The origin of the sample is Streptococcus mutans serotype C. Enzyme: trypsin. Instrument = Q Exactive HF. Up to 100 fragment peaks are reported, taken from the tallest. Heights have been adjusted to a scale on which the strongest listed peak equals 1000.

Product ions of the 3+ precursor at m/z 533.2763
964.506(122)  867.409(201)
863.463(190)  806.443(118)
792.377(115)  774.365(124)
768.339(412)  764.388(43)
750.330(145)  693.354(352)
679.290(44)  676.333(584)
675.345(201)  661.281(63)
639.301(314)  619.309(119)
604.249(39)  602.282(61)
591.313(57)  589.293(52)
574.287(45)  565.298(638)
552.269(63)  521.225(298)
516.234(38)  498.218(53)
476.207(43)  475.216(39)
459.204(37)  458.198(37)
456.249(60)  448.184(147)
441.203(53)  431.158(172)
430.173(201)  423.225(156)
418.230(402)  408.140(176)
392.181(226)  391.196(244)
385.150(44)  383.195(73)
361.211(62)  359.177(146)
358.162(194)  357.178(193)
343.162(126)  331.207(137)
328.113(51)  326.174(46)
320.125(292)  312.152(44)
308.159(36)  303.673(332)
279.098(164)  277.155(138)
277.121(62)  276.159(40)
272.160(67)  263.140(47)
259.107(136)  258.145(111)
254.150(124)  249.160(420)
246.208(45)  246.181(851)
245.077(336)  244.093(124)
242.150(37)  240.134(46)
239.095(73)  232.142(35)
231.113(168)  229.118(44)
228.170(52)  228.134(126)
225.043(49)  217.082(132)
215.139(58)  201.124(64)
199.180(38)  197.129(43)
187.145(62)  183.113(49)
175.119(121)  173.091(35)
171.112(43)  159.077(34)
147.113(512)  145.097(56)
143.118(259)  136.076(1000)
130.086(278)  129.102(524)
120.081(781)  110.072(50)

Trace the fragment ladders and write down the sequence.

The precursor is at m/z 533.2763, its charge is 3+, and its neutral mass is 1596.807 Da.

The y ions, taken from the C-terminus, build up from water plus a proton (19.018):
y1 147.113: +128.095 = K
y2 246.181: +99.068 = V
y3 361.211: +115.030 = D
y4 418.230: +57.019 = G
y5 565.298: +147.068 = F
y6 693.354: +128.056 = Q
y7 806.443: +113.089 = L/I
y8 863.463: +57.020 = G
y9 964.506: +101.043 = T
From the end of the y ladder to the whole peptide (MH+): 633.31 = a stretch that the mass alone does not identify

From the N-terminus, the b series, with one proton (1.007) as its origin:
b2 277.155: +276.148 = a gap consistent with L/I + Y
b3 392.181: +115.026 = D
b4 521.225: +129.044 = E
b? 792.377: +271.152 = a stretch that the mass alone does not identify

Between the cleavages of b 521.225 and y 964.506, by the precursor mass: 113.09 = L/I

The steps fix <276.148>DELTGLQFGDVK, where a mass stands for residues that they leave open. L = Leu or Ile.

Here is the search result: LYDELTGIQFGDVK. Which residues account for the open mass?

The gap of 276.148 is LY, calculated 276.147.
Whole peptide: calculated 1596.804 Da, measured 1596.807.

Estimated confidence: near certain, 99%
Peak identities:
136.076 → Y immonium
246.181 → y(2)
120.081 → F immonium
565.298 → y(5)
676.333 → y(6)-NH3
129.102 → y(1)-H2O
147.113 → y(1)
249.160 → a(2)
418.230 → y(4)
693.354 → y(6)
245.077 → int. DE
521.225 → b(4)
320.125 → int. FGD
130.086 → y(1)-NH3
143.118 → int. GI-CO
392.181 → b(3)
675.345 → y(6)-H2O
358.162 → int. DEL
863.463 → y(8)
408.140 → int. YDE
279.098 → int. YD
423.225 → y(8)-H2O(2+)
448.184 → int. QFGD
277.155 → b(2)
217.082 → int. DE-CO
774.365 → b(7)-H2O
254.150 → int. LTG-H2O
964.506 → y(9)
806.443 → y(7)
792.377 → b(7)
272.160 → int. LTG
187.145 → int. LT-CO
361.211 → y(3)
215.139 → int. LT
228.170 → y(2)-H2O
171.112 → int. GI
764.388 → a(7)
197.129 → int. LT-H2O
242.150 → int. IQ
159.077 → int. TG
Likely also present: LNEVYLVESEFEK/3 at m/z 533.60, with b(2) 228.134, b(3) 357.178, b(4) 456.249, y(4) 552.269, b(5) 619.309, y(5) 639.301, y(6) 768.339, y(7) 867.409